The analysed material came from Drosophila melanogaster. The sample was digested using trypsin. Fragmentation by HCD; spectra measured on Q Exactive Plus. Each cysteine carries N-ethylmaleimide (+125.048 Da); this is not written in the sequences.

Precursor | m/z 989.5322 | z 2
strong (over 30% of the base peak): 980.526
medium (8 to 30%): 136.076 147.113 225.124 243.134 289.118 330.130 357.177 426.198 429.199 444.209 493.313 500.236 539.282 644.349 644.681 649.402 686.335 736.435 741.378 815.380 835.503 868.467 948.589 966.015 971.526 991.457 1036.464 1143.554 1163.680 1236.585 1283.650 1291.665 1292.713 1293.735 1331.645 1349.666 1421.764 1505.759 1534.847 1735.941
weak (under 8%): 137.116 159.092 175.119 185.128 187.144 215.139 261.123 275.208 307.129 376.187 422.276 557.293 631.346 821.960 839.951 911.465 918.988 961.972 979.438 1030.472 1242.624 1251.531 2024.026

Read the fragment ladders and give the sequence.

For the precursor at m/z 989.5322 in charge state 2+, the neutral mass is 1977.050 Da.

y series (read from the C-terminus; start 19.018, water plus a proton):
y1 147.113: +128.095 = K
y2 275.208: +128.095 = K
y3 422.276: +147.068 = F
y4 493.313: +71.037 = A
y(n) 649.402: +156.089 = tentatively R, or G + V, order unknown
y(n) 736.435: +87.033 = S
y(n) 835.503: +99.068 = V
y(n) 948.589: +113.086 = L/I
y(n) 1163.680: +215.091 = tentatively N + T, or Q + S, order unknown
y(n) 1292.713: +129.033 = E
y(n) 1421.764: +129.051 = E
y(n) 1534.847: +113.083 = L/I
Mass difference, last y ion to MH+: 443.21 = a stretch that the mass alone does not identify

From the N-terminus, the b series, with one proton (1.007) as its origin:
b2 243.134: +242.127 = tentatively E + L/I, or K + N, order unknown
b(n) 357.177: +114.043 = perhaps N, or G + G
b(n) 444.209: +87.032 = S
b(n) 557.293: +113.084 = L/I
b(n) 686.335: +129.042 = E
b(n) 815.380: +129.045 = E
b(n) 1030.472: +215.092 = tentatively N + T, or Q + S, order unknown
b(n) 1143.554: +113.082 = L/I
b(n) 1242.624: +99.070 = V

So far the sequence reads [gap 242.127][gap 114.043]SLEE[gap 215.092]LVS[gap 156.089]AFKK, with masses in place of the unread parts. L = Leu or Ile.

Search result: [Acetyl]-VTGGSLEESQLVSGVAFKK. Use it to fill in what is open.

Gap 242.127 -> [Acetyl]-VT (242.127)
Gap 114.043 -> GG (114.043)
Gap 215.092 -> SQ (215.091)
Gap 156.089 -> GV (156.090)
Its calculated mass is 1977.042 Da, and the precursor gives 1977.050.

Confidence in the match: strong
Peak labels:
* 980.53 = precursor-H2O++
* 736.44 = y7
* 1421.76 = y13
* 426.20 = b5-H2O
* 1163.68 = y11
* 1292.71 = y12
* 444.21 = b5
* 835.50 = y8
* 493.31 = y4
* 539.28 = b6-H2O
* 868.47 = y17++
* 686.34 = b7
* 815.38 = b8
* 1143.55 = b11
* 147.11 = y1
* 225.12 = b2-H2O
* 649.40 = y6
* 948.59 = y9
* 243.13 = b2
* 357.18 = b4
* 1534.85 = y14
* 1030.47 = b10
* 839.95 = y16++
* 215.14 = a2
* 918.99 = y18++
* 1242.62 = b12
* 422.28 = y3
* 557.29 = b6
* 275.21 = y2